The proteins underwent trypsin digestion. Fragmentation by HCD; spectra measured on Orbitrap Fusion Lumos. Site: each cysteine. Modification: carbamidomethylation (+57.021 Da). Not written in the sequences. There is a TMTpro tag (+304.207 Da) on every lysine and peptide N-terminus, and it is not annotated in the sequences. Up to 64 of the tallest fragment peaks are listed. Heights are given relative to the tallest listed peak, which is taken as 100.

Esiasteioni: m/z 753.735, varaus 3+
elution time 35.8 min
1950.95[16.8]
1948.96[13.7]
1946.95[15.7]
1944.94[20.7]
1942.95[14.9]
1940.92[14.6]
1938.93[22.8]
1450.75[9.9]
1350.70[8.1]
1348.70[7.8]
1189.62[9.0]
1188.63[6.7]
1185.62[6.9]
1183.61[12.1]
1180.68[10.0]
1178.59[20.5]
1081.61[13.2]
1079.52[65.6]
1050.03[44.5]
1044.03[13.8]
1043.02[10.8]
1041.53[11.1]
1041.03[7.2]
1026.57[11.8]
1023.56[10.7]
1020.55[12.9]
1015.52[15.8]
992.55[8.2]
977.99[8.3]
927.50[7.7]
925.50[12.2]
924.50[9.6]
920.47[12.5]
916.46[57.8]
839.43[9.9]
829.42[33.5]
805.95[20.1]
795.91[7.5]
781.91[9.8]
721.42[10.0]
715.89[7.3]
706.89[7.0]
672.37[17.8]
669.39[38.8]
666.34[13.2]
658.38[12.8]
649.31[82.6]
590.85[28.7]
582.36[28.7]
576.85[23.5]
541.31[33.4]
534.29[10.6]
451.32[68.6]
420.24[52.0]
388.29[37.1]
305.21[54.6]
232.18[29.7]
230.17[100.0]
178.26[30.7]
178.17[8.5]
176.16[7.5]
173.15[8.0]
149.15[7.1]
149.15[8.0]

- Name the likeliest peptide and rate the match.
  DNDKVYSCSMK - high

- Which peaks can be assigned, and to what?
  y1 451.32, y2 582.36, y3 669.39, y4 829.42, y5 916.46, y6 1079.52, y7 1178.59, y8(2+) 805.95, b1 420.24, b2 534.29, b3 649.31, b4 1081.61, b4(2+) 541.31, b5 1180.68, b5(2+) 590.85, b6(2+) 672.37, b7(2+) 715.89, b8(2+) 795.91, b9(2+) 839.43, b7-18(2+) 706.89, tag ion 305.21